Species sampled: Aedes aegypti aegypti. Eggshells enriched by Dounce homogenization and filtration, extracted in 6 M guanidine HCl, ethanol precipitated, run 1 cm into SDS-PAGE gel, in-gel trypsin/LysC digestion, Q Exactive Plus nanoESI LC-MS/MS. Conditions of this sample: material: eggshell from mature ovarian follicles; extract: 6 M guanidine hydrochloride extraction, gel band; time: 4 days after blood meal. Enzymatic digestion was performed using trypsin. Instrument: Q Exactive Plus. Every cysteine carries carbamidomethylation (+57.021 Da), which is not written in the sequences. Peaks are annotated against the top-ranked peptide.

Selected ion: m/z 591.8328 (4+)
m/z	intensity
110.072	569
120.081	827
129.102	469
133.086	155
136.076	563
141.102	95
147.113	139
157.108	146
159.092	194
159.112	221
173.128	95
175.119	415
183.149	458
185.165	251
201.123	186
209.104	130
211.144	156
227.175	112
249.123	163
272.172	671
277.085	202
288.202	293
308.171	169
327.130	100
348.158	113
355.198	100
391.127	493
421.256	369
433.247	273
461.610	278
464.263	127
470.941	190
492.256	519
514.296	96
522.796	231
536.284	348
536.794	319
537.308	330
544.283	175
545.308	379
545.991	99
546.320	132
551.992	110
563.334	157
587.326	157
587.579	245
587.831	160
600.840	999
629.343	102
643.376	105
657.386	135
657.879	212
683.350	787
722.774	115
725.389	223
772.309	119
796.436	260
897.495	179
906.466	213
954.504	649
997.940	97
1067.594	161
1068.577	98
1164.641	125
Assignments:
175.119 → y1
421.256 → y3
536.284 → y4
683.350 → y5
796.436 → y6
954.504 → y8
1067.594 → y9
1164.641 → y10
536.794 → b9^2
600.840 → b10^2
433.247 → b11^3
470.941 → b12^3
157.108 → y1-H2O
587.326 → precursor-H2O^4
587.579 → precursor-NH3^4
183.149 → internal PL-CO
211.144 → internal PL
110.072 → imm H
120.081 → imm F
587.831 → precursor-NH3^4+i
Top candidate: RPPRPHSPFKPLGTLFDFVR
Confidence in the match: 0.99
Chemical formula: C112H170N32O25
Monoisotopic mass: 2363.3015 Da
Precursor error: +0.3 ppm
Share of listed intensity explained: 45%
Bond coverage: 9 of 19
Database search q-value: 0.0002
Residues the ladder does not order: R1-F9, G13-T14, F18-V19